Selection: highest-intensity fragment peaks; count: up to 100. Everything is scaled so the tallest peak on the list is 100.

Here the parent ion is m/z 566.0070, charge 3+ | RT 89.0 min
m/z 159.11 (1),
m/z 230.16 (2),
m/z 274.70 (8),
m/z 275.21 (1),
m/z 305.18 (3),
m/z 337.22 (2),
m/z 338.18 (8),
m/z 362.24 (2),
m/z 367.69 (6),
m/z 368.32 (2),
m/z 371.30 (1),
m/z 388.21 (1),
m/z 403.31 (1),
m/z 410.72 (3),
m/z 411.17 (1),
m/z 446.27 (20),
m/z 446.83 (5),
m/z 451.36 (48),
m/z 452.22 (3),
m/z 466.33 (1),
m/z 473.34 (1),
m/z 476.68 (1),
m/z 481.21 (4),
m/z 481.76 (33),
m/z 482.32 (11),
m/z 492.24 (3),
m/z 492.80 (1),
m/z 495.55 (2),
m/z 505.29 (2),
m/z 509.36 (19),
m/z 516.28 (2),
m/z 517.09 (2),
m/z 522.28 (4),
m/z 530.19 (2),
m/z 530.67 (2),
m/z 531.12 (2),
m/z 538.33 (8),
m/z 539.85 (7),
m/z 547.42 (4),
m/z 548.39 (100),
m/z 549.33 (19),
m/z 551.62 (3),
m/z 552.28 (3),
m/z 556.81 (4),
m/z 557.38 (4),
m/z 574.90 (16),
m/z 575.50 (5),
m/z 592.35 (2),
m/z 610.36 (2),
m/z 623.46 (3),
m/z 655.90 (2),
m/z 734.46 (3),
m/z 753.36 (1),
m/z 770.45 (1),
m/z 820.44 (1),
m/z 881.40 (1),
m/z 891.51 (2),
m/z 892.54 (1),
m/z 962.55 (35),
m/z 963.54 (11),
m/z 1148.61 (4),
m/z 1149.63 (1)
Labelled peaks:
451.36: y(1) +K(tmtpro)
548.39: y(2) +P
274.70: y(2)(2+)
734.46: y(3) +W
367.69: y(3)(2+)
509.36: b(2) +(tmtpro)-GF
610.36: b(3) +T
410.72: b(5)(2+) +PL
891.51: b(6) +A
446.27: b(6)(2+)
962.55: b(7) +A
481.76: b(7)(2+)
1148.61: b(8) +W
574.90: b(8)(2+)
623.46: b(9)(2+) +P
452.22: y(1)+i
549.33: y(2)+i
892.54: b(6)+i
963.54: b(7)+i
1149.63: b(8)+i
Match: (tmtpro)-GFTPLAAWPK(tmtpro) 99%
Modifications: a TMTpro tag on the N-terminus and a TMTpro tag on K10; Mass error: -0.8 ppm; Backbone bonds with an ion: 7 of 9; Observed mass: 1694.999 Da

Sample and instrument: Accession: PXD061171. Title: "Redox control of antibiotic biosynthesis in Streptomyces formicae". The sample comes from Streptomyces formicae. Conditions of this sample: material: whole-cell biomass; medium: SFM agar; time: 5 days growth. Proteins were cut into peptides with trypsin. Mass spectrometer Orbitrap Eclipse, fragmentation CID. Fragment m/z values are accurate only to about 0.5.